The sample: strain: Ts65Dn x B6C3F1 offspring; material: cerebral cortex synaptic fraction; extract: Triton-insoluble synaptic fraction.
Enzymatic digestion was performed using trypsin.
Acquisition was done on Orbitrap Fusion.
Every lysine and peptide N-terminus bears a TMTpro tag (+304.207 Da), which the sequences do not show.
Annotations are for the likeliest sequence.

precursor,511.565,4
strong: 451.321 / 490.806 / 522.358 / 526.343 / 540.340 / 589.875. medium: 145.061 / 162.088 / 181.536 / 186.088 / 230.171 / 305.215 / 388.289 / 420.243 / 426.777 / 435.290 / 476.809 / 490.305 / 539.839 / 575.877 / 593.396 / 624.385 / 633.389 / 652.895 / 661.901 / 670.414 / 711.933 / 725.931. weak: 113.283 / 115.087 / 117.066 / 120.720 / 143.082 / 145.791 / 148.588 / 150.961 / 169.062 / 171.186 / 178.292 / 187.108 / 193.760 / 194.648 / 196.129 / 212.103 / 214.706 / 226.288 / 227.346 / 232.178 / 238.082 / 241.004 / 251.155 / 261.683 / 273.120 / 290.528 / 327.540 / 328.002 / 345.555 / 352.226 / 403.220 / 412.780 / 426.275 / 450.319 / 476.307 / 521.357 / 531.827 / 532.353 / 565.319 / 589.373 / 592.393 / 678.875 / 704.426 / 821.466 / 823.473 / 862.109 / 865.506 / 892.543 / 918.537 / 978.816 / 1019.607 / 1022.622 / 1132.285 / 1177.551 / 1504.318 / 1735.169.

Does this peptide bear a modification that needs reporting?
No, none to report.

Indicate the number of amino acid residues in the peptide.
Length: 11 residues.

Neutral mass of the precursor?
The calculation (m/z − 1.00728) × 4 returns 2042.231 Da.

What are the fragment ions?
y1 at 451.32; y2 at 522.36; y2^2+ at 261.68; y3 at 593.40; y6 at 865.51; b1 at 420.24; b2^2+ at 426.78; b3^2+ at 490.81; b4^2+ at 540.34; b5^2+ at 589.88; b6^2+ at 633.39; b7^2+ at 661.90; b8^2+ at 725.93; y4-NH3 at 704.43; b4-NH3^2+ at 531.83; b6-H2O^2+ at 624.39; b7-H2O^2+ at 652.90; int. AA-CO at 115.09; int. SG-CO at 117.07; int. AA at 143.08; int. SG at 145.06; int. GQ at 186.09; int. VS at 187.11; int. SGQ at 273.12; tag ion at 305.22

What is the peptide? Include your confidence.
DKQVVSGQAAK (very high, 99%)